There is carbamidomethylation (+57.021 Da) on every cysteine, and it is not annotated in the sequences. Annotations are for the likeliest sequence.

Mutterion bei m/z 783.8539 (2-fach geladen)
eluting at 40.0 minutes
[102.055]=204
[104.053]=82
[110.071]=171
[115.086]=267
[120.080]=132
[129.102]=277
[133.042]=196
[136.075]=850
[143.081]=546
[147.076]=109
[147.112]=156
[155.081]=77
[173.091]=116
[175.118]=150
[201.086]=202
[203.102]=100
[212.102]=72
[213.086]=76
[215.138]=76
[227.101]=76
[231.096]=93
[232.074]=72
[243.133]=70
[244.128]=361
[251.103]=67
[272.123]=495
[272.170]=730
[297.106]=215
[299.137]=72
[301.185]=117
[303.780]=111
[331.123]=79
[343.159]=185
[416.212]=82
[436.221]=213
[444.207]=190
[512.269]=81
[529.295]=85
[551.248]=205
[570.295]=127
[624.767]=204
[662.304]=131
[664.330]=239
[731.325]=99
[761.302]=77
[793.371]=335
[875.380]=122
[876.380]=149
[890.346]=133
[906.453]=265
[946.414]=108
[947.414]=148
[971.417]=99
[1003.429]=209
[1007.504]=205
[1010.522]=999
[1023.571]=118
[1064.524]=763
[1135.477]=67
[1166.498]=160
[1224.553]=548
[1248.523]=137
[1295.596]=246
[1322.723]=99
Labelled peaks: 147.112 [y1 +K] | 436.221 [y4 +SAM] | 551.248 [y5 +D] | 664.330 [y6 +L] | 793.371 [y7 +E] | 906.453 [y8 +L] | 1007.504 [y9 +T] | 1064.524 [y10 +G] | 1224.553 [y11 +C] | 1295.596 [y12 +A] | 143.081 [b2 +AA] | 272.123 [b3 +E] | 343.159 [b4 +A] | 129.102 [y1-18] | 115.086 [a2] | 244.128 [a3] | 102.055 [Imm-E] | 104.053 [Imm-M] | 133.042 [Imm-C(cam)]
Hits: {"AAEACGTLELDSAMK": "90%"}
Modified residues: only the fixed ones; Chemical formula: C63H107N17O25S2; Precursor error: -8.5 ppm; Bond coverage: 11 of 14; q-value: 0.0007; Protein match: Talin-2-like (LOC116304195, A0A6P8IU60); Position in protein: 1062-1076; Measured neutral mass: 1565.693 Da

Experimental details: Biological source: Actinia fragacea. Conditions of this sample: extract: SDT buffer protein extract, trypsin digest. Peptides were generated by digestion with trypsin. Instrument = Q Exactive HF; fragmentation = HCD.